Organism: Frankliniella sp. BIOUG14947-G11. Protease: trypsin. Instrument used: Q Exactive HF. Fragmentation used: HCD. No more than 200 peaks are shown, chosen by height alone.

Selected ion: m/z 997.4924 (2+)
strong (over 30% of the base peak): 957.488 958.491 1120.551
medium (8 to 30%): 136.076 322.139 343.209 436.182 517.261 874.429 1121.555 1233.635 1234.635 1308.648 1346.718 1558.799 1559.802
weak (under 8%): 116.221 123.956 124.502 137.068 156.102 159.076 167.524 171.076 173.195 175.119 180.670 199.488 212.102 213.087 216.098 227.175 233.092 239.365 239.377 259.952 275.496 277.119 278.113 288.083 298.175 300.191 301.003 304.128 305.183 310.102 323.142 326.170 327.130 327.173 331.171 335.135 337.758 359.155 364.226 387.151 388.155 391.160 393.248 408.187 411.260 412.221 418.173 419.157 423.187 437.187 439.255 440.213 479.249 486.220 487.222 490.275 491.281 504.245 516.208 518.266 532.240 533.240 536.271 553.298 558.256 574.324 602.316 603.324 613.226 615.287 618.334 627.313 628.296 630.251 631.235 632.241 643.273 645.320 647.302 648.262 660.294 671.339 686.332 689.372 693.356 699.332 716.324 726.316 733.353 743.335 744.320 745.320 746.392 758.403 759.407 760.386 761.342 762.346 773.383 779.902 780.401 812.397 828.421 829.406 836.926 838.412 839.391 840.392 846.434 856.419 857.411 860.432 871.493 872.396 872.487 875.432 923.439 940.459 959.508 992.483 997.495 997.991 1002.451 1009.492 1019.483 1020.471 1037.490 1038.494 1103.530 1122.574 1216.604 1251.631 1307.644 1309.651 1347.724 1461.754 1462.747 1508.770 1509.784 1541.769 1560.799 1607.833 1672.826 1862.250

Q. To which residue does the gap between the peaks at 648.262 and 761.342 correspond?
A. A residue mass of 113.084, that of leucine or isoleucine (L/I), matches the observed gap of 113.080.

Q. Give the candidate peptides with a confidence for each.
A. TGYNPDLLYPNGAQFPAR (firm, 99%)

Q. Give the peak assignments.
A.
- y1, 175.119
- y3, 343.209
- y4, 490.275
- y5, 618.334
- y6, 689.372
- y7, 746.392
- y8, 860.432
- y9, 957.488
- y9++, 479.249
- y10, 1120.551
- y11, 1233.635
- y12, 1346.718
- y13, 1461.754
- y14, 1558.799
- y14++, 779.902
- y15++, 836.926
- b2, 159.076
- b3, 322.139
- b4, 436.182
- b5, 533.240
- b6, 648.262
- b7, 761.342
- b8, 874.429
- b9, 1037.490
- y9-NH3, 940.459
- y10-NH3, 1103.530
- y11-NH3, 1216.604
- y14-NH3, 1541.769
- b3-H2O, 304.128
- b4-H2O, 418.173
- b4-NH3, 419.157
- b5-NH3, 516.208
- b6-H2O, 630.251
- b6-NH3, 631.235
- b7-H2O, 743.335
- b7-NH3, 744.320
- b8-H2O, 856.419
- b9-H2O, 1019.483
- b9-NH3, 1020.471
- a4, 408.187
- a7, 733.353
- a8, 846.434
- a9, 1009.492
- precursor++, 997.495
- internal NP, 212.102
- internal PD, 213.087
- internal LL, 227.175
- internal YN, 278.113
- internal PDL, 326.170
- internal NPD, 327.130
- internal GYN, 335.135
- internal PDLL, 439.255
- internal NPDL, 440.213
- internal PDLLY, 602.316
- internal PNGAQF, 615.287
- Y immonium, 136.076
- b3 13C, 323.142
- internal PDL 13C, 327.173
- b4 13C, 437.187
- y4 13C, 491.281
- internal PDLLY 13C, 603.324
- b6-NH3 13C, 632.241
- b7-NH3 13C, 745.320
- b7 13C, 762.346
- y14++ 13C, 780.401
- b8 13C, 875.432
- y9 13C, 958.491
- precursor++ 13C, 997.991
- b9 13C, 1038.494
- y10 13C, 1121.555
- y11 13C, 1234.635
- y12 13C, 1347.724
- y13 13C, 1462.747
- y14 13C, 1559.802
- y14 13C2, 1560.799

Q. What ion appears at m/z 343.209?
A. m/z 343.209 is assigned as y3, that is, the last 3 residues (PAR), charge 1+.

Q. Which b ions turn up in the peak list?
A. b2, b3, b4, b5, b6, b7, b8 and b9.

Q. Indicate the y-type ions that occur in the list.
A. y1, y3, y4, y5, y6, y7, y8, y9, y10, y11, y12, y13, y14 and y15.

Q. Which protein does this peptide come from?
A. Allergen Cr-PI-like (LOC113204018, A0A6J1S6G5, Frankliniella occidentalis), residues 287 to 304 (other genes whose proteins hold it: 1).